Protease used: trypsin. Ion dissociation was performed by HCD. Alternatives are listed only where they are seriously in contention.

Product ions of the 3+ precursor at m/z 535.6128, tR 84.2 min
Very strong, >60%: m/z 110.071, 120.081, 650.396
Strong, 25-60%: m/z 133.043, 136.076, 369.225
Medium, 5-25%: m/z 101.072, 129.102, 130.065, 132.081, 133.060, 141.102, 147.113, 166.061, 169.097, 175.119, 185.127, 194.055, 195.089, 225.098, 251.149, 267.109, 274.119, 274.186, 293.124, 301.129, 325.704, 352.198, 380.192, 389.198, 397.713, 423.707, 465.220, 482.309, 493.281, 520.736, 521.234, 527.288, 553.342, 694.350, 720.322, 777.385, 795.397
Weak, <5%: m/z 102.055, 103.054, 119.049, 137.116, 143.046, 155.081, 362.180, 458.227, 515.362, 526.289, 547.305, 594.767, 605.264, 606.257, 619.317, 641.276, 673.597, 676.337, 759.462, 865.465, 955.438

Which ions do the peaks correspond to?
175.119 → y1+
369.225 → y3+
482.309 → y4+
553.342 → y5+
650.396 → y6+
325.704 → y6++
267.109 → b2+
380.192 → b3+
493.281 → b4+
694.350 → b7+
795.397 → b8+
955.438 → b9+
362.180 → b3-H2O+
619.317 → b6-H2O+
676.337 → b7-H2O+
777.385 → b8-H2O+
389.198 → b8-H2O++
352.198 → a3+
141.102 → int(PA-CO)
169.097 → int(PA)
185.127 → int(AL)
102.055 → imm. E
110.071 → imm. H
133.043 → imm. C(cam)

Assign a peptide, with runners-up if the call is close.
{"HELLGSGTC(+57.02)PALPPR": "99%"}

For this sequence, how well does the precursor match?
The expected m/z is 535.6120, making the error +1.6 ppm.

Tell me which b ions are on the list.
b2, b3, b4, b7, b8 and b9.

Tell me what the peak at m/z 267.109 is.
m/z 267.109, ion b2+, the first 2 residues (HE), charge 1+.